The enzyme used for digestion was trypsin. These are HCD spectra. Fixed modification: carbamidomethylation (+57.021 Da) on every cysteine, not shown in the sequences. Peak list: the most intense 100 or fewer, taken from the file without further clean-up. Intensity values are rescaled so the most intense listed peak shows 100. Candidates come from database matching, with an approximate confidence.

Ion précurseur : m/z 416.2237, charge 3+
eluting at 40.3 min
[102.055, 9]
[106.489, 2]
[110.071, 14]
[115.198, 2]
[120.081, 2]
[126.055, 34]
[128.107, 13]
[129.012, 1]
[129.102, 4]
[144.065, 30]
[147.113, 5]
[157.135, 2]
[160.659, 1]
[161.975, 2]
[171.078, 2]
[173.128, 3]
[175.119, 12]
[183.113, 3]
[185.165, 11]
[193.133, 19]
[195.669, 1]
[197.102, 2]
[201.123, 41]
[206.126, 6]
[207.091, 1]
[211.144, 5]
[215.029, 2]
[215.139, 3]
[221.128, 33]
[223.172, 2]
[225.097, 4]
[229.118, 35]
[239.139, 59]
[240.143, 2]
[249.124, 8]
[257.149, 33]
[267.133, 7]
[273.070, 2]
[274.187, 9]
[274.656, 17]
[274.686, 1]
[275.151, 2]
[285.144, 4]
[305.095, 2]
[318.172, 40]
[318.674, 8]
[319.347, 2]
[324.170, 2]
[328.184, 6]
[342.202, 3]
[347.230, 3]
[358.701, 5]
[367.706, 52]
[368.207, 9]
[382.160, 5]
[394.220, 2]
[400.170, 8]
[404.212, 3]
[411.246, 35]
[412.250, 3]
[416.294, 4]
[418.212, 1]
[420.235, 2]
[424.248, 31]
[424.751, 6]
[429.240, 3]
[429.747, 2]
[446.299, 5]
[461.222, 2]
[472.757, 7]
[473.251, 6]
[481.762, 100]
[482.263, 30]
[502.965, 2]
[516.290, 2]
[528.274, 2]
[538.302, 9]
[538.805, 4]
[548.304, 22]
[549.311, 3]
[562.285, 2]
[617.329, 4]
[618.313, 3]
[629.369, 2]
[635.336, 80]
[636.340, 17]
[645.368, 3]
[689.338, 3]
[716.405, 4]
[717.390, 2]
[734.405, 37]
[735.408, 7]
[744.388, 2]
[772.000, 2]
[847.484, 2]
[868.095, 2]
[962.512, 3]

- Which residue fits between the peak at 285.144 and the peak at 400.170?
  The gap is 115.026, which matches aspartate (D), residue mass 115.027.

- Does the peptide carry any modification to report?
  Yes, it carries acetylation on the N-terminus.

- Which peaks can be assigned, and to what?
  175.119 y1 +R, 274.187 y2 +V, 411.246 y3 +H, 206.126 y3++, 548.304 y4 +H, 274.656 y4++, 635.336 y5 +S, 318.172 y5++, 734.405 y6 +V, 367.706 y6++, 847.484 y7 +L, 424.248 y7++, 962.512 y8 +D, 481.762 y8++, 538.302 y9++ +L, 285.144 b2 +[Acetyl]-EL, 400.170 b3 +D, 394.220 y3-NH3, 617.329 y5-H2O, 618.313 y5-NH3, 358.701 y6-H2O++, 472.757 y8-H2O++, 473.251 y8-NH3++, 267.133 b2-H2O, 382.160 b3-H2O, 144.065 a1, 257.149 a2, 197.102 int(SH-CO), 201.123 int(LD-CO), 225.097 int(SH), 229.118 int(LD), 328.184 int(DLV), 342.202 int(LDL), 461.222 int(VSHH), 102.055 immonium E, 110.071 immonium H, 318.674 y5++ M+1, 368.207 y6++ M+1, 412.250 y3 M+1, 424.751 y7++ M+1, 482.263 y8++ M+1, 538.805 y9++ M+1, 549.311 y4 M+1, 636.340 y5 M+1, 735.408 y6 M+1

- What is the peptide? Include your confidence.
  1. [Acetyl]-ELDLVSHHVR	very high, 99%

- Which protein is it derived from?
  Nucleobindin-2 (NUCB2, P80303), residues 91 to 100.

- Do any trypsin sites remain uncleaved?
  It has none.

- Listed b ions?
  b2 and b3.